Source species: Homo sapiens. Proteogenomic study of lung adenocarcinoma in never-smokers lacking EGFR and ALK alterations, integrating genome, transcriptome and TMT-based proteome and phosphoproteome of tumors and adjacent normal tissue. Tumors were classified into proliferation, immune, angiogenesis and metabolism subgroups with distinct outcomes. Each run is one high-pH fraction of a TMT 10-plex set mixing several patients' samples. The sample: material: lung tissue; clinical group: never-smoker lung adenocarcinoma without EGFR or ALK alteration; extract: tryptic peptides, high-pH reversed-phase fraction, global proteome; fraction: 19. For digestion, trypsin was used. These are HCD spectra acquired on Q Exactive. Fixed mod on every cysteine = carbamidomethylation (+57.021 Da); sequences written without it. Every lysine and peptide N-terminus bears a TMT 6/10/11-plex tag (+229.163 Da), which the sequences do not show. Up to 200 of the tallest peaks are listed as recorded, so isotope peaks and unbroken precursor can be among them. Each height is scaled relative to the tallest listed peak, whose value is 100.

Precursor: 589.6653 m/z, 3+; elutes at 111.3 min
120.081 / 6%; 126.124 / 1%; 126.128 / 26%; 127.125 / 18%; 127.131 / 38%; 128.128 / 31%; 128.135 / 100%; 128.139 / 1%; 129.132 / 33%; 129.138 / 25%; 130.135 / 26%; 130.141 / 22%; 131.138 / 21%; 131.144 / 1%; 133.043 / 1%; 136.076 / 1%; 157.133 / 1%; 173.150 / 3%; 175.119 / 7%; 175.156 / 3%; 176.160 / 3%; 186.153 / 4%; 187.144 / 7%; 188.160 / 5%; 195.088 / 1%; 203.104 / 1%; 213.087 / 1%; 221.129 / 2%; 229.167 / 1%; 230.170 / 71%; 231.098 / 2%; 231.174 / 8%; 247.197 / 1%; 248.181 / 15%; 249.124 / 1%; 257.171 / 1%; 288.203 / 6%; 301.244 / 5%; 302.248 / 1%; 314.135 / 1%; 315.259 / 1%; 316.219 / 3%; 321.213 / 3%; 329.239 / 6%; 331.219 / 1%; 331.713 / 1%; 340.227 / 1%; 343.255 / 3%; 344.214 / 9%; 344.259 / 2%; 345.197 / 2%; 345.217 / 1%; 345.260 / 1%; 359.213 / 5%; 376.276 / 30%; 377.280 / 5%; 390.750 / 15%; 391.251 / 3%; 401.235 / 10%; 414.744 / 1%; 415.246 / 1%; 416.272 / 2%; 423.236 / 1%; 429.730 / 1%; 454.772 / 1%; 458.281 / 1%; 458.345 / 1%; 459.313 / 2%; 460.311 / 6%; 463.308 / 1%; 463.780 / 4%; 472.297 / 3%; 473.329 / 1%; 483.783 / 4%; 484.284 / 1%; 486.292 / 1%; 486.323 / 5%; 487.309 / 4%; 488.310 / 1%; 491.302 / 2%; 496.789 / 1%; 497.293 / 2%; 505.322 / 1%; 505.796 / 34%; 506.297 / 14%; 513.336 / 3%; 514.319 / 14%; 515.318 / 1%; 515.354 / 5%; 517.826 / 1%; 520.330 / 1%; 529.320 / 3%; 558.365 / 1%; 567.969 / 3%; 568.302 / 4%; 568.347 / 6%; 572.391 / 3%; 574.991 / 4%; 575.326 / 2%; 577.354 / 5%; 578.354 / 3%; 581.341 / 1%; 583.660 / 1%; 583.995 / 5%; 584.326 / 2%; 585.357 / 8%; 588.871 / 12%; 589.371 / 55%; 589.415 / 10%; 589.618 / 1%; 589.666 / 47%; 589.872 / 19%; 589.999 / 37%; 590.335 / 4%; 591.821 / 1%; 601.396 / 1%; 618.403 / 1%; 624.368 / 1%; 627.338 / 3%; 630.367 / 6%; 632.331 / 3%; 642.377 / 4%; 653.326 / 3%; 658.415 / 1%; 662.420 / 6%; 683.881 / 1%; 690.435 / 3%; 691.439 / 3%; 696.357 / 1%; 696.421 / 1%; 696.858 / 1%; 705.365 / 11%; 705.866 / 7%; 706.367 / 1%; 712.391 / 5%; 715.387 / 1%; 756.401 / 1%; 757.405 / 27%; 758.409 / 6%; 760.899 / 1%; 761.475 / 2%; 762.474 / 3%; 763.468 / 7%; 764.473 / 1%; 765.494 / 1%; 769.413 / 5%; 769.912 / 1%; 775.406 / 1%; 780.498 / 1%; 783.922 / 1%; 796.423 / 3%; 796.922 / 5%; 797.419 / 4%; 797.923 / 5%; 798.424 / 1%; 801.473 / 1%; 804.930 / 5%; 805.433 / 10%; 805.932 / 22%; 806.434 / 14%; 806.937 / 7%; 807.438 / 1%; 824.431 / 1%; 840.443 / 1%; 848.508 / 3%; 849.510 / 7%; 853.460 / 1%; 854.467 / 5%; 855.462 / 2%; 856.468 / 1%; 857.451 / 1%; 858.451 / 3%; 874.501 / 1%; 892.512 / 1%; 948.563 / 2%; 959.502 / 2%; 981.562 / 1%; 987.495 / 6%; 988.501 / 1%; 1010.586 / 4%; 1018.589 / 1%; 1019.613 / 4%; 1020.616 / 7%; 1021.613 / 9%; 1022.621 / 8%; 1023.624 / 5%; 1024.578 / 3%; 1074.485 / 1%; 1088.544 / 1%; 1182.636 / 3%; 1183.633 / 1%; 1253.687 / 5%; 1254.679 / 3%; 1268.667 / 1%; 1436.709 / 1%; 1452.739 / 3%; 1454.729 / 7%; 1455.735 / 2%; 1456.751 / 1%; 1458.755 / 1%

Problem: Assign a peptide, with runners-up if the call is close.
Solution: NGLAGDTETFRK
Conf.: very high

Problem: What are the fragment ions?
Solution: 376.28: y1, 340.23: y3++, 780.50: y4, 390.75: y4++, 1010.59: y6, 505.80: y6++, 1182.64: y8, 591.82: y8++, 627.34: y9++, 683.88: y10++, 712.39: y11++, 344.21: b1, 401.24: b2, 514.32: b3, 585.36: b4, 642.38: b5, 757.41: b6, 858.45: b7, 987.50: b8, 1088.54: b9, 696.36: b11++, 515.35: y2-NH3, 662.42: y3-NH3, 331.71: y3-NH3++, 763.47: y4-NH3, 892.51: y5-NH3, 496.79: y6-H2O++, 497.29: b3-NH3, 624.37: b5-H2O, 840.44: b7-H2O, 316.22: a1, 486.32: a3, 959.50: a8, 583.66: precursor-H2O+++, 584.00: precursor-NH3+++, 589.67: precursor+++, 120.08: F immonium, 230.17: intact tag, 126.12: reporter ion, 126.13: reporter ion, 127.13: reporter ion, 127.13: reporter ion, 128.13: reporter ion, 128.14: reporter ion, 128.14: reporter ion, 129.13: reporter ion, 129.14: reporter ion, 130.14: reporter ion, 130.14: reporter ion, 131.14: reporter ion, 131.14: reporter ion, 231.17: intact tag isotope, 345.22: b1 isotope, 377.28: y1 isotope, 391.25: y4++ isotope, 506.30: y6++ isotope, 515.32: b3 isotope, 584.33: precursor-NH3+++ isotope, 590.00: precursor+++ isotope, 590.34: precursor+++ 2nd isotope, 696.86: b11++ isotope, 758.41: b6 isotope, 764.47: y4-NH3 isotope, 988.50: b8 isotope, 1183.63: y8 isotope

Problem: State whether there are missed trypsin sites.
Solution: The peptide has 1, after R11.

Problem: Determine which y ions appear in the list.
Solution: y1, y3, y4, y6, y8, y9, y10 and y11.

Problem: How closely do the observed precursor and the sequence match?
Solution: By calculation the m/z is 589.6649, which means an error of +0.7 ppm.

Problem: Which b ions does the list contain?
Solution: b1, b2, b3, b4, b5, b6, b7, b8, b9 and b11.